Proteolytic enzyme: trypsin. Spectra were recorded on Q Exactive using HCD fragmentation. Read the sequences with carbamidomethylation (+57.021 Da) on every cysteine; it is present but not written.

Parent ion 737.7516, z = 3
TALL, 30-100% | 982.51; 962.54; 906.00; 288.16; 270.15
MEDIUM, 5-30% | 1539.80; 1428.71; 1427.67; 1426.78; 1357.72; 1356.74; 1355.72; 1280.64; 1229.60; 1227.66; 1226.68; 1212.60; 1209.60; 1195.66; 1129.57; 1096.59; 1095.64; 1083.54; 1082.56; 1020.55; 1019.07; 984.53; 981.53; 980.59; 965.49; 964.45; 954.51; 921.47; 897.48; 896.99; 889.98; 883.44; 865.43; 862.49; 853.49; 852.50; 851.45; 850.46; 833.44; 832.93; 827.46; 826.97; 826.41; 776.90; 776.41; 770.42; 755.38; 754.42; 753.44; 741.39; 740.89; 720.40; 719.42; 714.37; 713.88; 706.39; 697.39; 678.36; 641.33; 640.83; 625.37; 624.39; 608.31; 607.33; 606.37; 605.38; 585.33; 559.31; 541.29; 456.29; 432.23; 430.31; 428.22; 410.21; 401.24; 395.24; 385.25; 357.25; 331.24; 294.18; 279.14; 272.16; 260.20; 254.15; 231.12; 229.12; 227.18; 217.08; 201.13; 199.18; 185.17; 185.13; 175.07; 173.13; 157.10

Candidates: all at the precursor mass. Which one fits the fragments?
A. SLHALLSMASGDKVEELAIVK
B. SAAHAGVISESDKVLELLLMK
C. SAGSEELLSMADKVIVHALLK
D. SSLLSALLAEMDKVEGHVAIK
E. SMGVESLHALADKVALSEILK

D

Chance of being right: 99%
Fragment ions: 173.13 SL-CO internal, 175.07 b2+, 185.13 AL internal, 201.13 SL internal, 229.12 VE internal, 254.15 LSA-H2O internal, 260.20 y2+, 270.15 b3-H2O+, 272.16 LSA internal, 288.16 b3+, 331.24 y3+, 385.25 LLSA internal, 401.24 b4+, 430.31 y4+, 541.29 b6-H2O+, 559.31 b6+, 624.39 y6+, 678.36 y12++, 713.88 y13++, 753.44 y7+, 770.42 y14++, 826.97 y15++, 852.50 y8+, 853.49 y16-H2O++, 862.49 y16++, 896.99 y17-H2O++, 897.48 y17-NH3++, 906.00 y17++, 962.54 y18++, 980.59 y9+, 1019.07 y19++, 1095.64 y10+, 1226.68 y11+, 1355.72 y12+, 1539.80 y14+